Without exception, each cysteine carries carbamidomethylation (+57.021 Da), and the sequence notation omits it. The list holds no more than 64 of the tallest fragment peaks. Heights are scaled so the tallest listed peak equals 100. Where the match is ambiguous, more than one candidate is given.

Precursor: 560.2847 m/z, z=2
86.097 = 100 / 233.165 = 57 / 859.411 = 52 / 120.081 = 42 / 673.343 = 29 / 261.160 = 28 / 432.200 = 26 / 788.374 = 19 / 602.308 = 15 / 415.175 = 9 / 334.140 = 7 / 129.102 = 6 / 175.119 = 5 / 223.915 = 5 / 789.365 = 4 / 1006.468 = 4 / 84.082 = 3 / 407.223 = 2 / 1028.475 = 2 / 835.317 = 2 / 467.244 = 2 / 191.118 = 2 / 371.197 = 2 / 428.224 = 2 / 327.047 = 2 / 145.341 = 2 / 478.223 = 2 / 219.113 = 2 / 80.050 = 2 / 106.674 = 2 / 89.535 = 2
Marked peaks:
86.10  immonium L/I
233.17  a2
859.41  y8
120.08  immonium F
673.34  y6
261.16  b2
432.20  y3
788.37  y7
602.31  y5
415.18  y3-NH3
334.14  int FAD
175.12  y1
1006.47  y9
191.12  int FA-CO
219.11  int FA
Potential peptides:
* IFADAGIPCR	99%
PTMs: only the fixed ones | Elemental formula: C49H78N14O14S | Theoretical neutral mass: 1118.5543 Da | Precursor error: +0.5 ppm | Matched intensity: 91% | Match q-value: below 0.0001 | Protein: Glutamate-1-semialdehyde 2,1-aminomutase (hemL1, A0A060HG29) | Species: Nitrososphaera viennensis | Precursor neutral mass: 1118.555 Da | Order taken from the database: G6-I7, P8-C9

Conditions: The material is from Nitrososphaera viennensis EN76. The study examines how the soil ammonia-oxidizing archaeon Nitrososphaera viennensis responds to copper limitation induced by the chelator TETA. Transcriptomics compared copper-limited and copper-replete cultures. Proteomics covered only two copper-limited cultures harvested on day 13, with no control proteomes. Conditions of this sample: strain: EN76; material: cells; treatment: copper limitation (TETA chelator); time: 13 days; extract: TRIzol protein extract. Digestion: trypsin. Recorded on Q Exactive Plus. Fragments with a clear isotope pattern were recalculated as singly charged ions.